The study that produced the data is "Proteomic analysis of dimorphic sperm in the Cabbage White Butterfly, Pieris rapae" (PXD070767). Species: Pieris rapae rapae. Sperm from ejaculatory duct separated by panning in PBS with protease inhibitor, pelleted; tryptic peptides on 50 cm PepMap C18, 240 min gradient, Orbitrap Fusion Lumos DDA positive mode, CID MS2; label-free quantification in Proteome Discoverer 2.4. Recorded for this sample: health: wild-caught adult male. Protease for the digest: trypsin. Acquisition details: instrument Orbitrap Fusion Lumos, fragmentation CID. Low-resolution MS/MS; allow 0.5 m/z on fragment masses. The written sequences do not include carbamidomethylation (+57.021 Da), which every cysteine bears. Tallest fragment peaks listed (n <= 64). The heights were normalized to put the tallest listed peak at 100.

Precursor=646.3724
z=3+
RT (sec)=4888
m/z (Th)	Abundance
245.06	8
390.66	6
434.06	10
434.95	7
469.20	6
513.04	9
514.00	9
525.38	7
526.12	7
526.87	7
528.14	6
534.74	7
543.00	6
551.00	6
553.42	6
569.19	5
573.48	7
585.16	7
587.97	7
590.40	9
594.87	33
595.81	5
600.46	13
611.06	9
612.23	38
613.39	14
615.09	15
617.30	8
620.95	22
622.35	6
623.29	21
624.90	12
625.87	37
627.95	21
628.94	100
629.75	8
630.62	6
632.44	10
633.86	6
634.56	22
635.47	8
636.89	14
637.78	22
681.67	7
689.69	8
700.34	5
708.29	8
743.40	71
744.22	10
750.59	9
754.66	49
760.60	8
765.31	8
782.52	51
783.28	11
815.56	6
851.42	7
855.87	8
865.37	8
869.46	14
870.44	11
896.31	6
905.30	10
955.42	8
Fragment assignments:
- 612.23: y6
- 782.52: y8 +GL
- 869.46: y9 +S
- 905.30: y18(2+)
- 955.42: b9
- 534.74: b10(2+) +L
- 765.31: y8-NH3
- 613.39: y6 isotope
Candidate: KVDLEVISALSGLGATVHK - 0.99
Calculated mass: 1936.0993 Da; Precursor error: -2.0 ppm; Explained intensity: 16%; Bonds covered: 5 of 18; Protein match: Adenylosuccinate lyase (PIBRA_LOCUS148, A0A9P0WT60)